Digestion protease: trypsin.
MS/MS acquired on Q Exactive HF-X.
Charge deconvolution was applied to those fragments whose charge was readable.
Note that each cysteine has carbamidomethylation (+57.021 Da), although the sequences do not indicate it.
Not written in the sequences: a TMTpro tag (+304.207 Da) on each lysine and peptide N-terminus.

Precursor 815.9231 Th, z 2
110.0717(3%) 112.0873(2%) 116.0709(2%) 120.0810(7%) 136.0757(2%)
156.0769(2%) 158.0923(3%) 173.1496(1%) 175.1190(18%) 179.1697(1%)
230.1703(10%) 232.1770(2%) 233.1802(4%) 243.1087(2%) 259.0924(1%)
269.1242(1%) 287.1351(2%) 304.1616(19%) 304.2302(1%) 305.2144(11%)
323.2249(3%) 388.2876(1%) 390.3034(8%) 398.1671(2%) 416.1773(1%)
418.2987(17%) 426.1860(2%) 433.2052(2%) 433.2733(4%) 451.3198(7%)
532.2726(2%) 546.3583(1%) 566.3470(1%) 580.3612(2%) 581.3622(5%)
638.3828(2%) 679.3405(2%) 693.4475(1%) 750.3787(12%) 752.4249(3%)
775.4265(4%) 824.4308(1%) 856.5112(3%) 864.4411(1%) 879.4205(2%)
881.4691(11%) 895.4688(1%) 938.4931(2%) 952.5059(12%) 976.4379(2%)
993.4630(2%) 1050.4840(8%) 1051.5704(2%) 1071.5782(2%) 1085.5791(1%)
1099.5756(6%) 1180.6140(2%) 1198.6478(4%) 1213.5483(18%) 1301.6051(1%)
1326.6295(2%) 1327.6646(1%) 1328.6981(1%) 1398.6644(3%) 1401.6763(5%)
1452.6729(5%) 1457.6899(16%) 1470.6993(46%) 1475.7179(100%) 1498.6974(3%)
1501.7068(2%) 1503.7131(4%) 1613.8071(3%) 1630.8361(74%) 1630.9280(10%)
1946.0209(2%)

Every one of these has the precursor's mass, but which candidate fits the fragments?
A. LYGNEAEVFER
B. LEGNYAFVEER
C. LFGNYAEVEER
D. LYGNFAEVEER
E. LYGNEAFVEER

It's E: LYGNEAFVEER. b and y ions matched to peaks: 16 for A, 13 for B, 9 for C, 15 for D and 18 for E.

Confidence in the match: high
Matched peaks: R-NH3 immonium 112.0873, F immonium 120.0810, Y immonium 136.0757, y1-NH3 158.0923, y1 175.1190, y2-NH3 287.1351, y2 304.1616, intact tag 305.2144, a1 390.3034, y3-NH3 416.1773, b1 418.2987, y3 433.2052, y4 532.2726, b2 581.3622, b3 638.3828, y5 679.3405, y6 750.3787, b4 752.4249, b5-NH3 864.4411, y7 879.4205, b5 881.4691, b6 952.5059, y8-NH3 976.4379, y8 993.4630, y9 1050.4840, a7 1071.5782, b7 1099.5756, b8 1198.6478, y10 1213.5483, precursor 1630.8361